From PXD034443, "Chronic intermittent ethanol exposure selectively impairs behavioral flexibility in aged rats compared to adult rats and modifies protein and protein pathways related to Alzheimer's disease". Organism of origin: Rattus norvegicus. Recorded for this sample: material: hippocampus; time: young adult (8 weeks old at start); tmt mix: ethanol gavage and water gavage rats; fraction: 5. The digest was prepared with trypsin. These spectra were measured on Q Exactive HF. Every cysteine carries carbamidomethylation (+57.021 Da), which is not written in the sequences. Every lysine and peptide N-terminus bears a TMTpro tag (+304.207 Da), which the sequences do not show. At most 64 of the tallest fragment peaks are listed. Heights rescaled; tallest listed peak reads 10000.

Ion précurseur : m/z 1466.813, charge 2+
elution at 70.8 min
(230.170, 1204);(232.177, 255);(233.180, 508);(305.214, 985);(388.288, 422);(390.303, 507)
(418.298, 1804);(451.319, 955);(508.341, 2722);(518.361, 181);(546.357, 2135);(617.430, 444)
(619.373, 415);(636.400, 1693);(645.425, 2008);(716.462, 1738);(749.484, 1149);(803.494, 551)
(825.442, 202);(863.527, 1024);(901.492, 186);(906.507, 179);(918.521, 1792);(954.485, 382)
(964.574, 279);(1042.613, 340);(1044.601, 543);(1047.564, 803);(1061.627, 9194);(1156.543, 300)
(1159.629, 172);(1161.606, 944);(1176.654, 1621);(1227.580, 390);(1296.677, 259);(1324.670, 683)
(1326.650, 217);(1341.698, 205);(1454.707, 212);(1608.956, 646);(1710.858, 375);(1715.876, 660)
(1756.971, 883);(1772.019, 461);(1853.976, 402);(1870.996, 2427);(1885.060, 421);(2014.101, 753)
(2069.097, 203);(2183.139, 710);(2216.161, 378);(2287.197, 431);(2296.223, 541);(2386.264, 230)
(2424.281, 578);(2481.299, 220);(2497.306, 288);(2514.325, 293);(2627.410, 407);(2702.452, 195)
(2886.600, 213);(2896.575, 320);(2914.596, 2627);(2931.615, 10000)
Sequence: LQVASDENYKDPTNLQGK
Match confidence: 99%
Elemental formula: C110[13C]21H213N27[15N]6O41; Theoretical neutral mass: 2931.6123 Da; Matched intensity: 59%; Cleavages seen: 17 of 17; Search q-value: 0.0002; Observed mass: 2931.611 Da; Order not fixed by the main ion series: none
Peaks accounted for:
(230.170, 1204) [unknown];(232.177, 255) [unknown];(233.180, 508) [unknown];(305.214, 985) [cleaved tag];(388.288, 422) [unknown];(390.303, 507) [a1]
(418.298, 1804) [b1];(451.319, 955) [y1];(508.341, 2722) [y2];(518.361, 181) [a2];(546.357, 2135) [b2];(617.430, 444) [a3]
(619.373, 415) [y3-NH3];(636.400, 1693) [y3];(645.425, 2008) [b3];(716.462, 1738) [b4];(749.484, 1149) [y4];(803.494, 551) [b5]
(825.442, 202) [internal-NYKD];(863.527, 1024) [y5];(901.492, 186) [b6-NH3];(906.507, 179) [unknown];(918.521, 1792) [b6];(954.485, 382) [unknown]
(964.574, 279) [y6];(1042.613, 340) [unknown];(1044.601, 543) [y7-NH3];(1047.564, 803) [b7];(1061.627, 9194) [y7];(1156.543, 300) [unknown]
(1159.629, 172) [y8-NH3];(1161.606, 944) [b8];(1176.654, 1621) [y8];(1227.580, 390) [unknown];(1296.677, 259) [a9];(1324.670, 683) [b9]
(1326.650, 217) [unknown];(1341.698, 205) [unknown];(1454.707, 212) [unknown];(1608.956, 646) [y9];(1710.858, 375) [unknown];(1715.876, 660) [unknown]
(1756.971, 883) [b10];(1772.019, 461) [y10];(1853.976, 402) [b11-H2O];(1870.996, 2427) [unknown];(1885.060, 421) [unknown];(2014.101, 753) [unknown]
(2069.097, 203) [unknown];(2183.139, 710) [unknown];(2216.161, 378) [unknown];(2287.197, 431) [unknown];(2296.223, 541) [unknown];(2386.264, 230) [unknown]
(2424.281, 578) [unknown];(2481.299, 220) [unknown];(2497.306, 288) [y17-H2O];(2514.325, 293) [unknown];(2627.410, 407) [unknown];(2702.452, 195) [unknown]
(2886.600, 213) [unknown];(2896.575, 320) [unknown];(2914.596, 2627) [unknown];(2931.615, 10000) [unknown]